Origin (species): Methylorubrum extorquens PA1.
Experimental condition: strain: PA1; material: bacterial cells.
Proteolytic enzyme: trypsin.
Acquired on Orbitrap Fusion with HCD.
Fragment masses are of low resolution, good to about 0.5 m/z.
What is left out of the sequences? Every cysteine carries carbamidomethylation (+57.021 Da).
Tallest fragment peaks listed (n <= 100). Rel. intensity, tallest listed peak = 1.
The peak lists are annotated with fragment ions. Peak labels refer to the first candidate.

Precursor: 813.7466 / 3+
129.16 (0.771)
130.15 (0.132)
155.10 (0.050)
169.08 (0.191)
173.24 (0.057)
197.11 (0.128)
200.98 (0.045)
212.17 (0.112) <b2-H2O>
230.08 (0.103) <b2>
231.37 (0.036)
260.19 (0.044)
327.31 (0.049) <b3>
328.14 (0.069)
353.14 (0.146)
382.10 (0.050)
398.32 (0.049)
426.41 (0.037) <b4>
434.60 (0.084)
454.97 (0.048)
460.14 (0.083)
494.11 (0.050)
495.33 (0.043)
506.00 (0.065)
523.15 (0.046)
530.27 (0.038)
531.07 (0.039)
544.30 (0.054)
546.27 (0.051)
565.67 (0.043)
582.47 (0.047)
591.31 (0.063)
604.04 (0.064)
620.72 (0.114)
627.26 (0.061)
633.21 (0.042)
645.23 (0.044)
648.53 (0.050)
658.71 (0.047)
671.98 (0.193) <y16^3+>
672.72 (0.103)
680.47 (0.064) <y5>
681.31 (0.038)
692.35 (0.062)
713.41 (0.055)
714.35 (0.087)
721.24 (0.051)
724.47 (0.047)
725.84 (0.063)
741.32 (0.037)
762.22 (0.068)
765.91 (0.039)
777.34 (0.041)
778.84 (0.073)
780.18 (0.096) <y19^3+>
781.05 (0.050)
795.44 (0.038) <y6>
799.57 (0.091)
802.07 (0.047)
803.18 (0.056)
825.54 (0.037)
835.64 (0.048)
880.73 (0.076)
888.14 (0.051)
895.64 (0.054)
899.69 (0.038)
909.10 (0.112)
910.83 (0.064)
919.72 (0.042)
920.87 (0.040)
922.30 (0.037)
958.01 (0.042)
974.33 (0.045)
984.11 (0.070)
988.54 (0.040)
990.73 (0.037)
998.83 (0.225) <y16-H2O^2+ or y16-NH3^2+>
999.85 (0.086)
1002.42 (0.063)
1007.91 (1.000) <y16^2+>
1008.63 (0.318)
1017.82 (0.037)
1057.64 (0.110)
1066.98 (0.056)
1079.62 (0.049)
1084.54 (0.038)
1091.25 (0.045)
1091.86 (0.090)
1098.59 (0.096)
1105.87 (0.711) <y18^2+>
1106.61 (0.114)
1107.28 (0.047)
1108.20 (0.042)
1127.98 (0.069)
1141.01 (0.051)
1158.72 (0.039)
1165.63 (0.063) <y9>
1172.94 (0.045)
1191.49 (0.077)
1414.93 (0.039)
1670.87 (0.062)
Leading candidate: TKPVPTFDEMKEQIDQYLTR 0.90
Modified residues: none
Calculated mass: 2438.2152 Da
Precursor error: +1.2 ppm
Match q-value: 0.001
Observed mass: 2438.218 Da
Residues whose order the peaks leave open: P5-K11, E12-I14, Q16-R20